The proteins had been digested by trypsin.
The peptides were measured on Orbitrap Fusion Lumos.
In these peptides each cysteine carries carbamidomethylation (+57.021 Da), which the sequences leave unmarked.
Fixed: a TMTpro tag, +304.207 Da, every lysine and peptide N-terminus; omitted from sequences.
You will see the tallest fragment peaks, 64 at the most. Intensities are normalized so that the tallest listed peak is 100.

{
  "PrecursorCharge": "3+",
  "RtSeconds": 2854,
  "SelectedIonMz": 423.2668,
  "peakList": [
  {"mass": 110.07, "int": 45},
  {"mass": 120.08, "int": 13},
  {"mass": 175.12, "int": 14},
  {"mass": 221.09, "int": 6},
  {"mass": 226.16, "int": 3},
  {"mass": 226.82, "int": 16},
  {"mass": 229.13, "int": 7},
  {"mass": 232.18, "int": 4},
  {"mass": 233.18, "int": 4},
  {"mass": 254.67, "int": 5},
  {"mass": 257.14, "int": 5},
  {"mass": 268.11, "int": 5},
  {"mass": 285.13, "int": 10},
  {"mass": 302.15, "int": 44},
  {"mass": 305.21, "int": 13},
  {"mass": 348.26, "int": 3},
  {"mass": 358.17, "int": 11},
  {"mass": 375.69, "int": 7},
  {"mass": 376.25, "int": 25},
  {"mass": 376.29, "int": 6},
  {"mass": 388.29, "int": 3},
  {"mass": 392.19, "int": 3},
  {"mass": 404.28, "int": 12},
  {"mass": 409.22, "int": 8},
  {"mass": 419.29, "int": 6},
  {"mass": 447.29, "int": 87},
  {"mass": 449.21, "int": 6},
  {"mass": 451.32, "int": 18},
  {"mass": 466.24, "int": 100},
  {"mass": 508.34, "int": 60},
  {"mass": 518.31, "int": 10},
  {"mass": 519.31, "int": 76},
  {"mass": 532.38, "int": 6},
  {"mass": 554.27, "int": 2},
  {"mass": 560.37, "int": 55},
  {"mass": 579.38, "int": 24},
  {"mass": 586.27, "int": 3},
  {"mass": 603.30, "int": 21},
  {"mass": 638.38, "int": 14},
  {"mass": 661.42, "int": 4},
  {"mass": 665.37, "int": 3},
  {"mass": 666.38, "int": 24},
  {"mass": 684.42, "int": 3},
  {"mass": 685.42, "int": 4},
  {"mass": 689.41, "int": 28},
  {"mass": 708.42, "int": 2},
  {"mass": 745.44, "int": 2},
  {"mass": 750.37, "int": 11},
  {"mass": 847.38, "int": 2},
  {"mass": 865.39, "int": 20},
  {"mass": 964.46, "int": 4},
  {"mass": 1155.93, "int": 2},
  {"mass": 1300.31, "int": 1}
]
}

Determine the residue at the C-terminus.
Residue: lysine (K).

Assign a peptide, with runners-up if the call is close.
AALEAGK
ID confidence: 95%

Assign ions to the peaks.
447.29: b2
508.34: y2
560.37: b3
689.41: b4
376.25: b1
579.38: y3
451.32: y1
305.21: cleaved tag
419.29: a2
532.38: a3
254.67: y2++
661.42: a4
226.16: y1++
348.26: a1
708.42: y4

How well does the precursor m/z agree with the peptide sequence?
Theory gives m/z 423.2670; the error is then -0.6 ppm.